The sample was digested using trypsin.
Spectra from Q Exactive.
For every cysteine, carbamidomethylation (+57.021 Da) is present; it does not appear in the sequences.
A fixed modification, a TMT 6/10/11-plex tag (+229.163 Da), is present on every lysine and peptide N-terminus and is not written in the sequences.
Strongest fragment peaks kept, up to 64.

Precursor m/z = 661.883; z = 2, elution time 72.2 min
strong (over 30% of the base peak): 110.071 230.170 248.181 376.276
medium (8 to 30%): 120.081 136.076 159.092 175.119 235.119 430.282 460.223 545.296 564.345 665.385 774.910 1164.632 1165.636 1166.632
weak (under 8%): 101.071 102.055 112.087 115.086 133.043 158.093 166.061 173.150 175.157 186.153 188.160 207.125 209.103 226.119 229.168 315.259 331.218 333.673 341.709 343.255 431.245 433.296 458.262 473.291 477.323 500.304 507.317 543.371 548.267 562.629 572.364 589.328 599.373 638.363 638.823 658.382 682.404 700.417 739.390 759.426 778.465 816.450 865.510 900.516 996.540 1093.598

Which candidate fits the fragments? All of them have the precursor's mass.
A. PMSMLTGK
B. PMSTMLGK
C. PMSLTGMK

Candidate C: PMSLTGMK. Compare the matched b and y ions: 7 for A, 7 for B and 12 for C.

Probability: 99%
What each peak is: 230.17 (whole tag); 376.28 (y1); 458.26 (b2); 507.32 (y2); 545.30 (b3); 564.35 (y3); 658.38 (b4); 665.39 (y4); 759.43 (b5); 778.47 (y5); 816.45 (b6); 865.51 (y6); 996.54 (y7)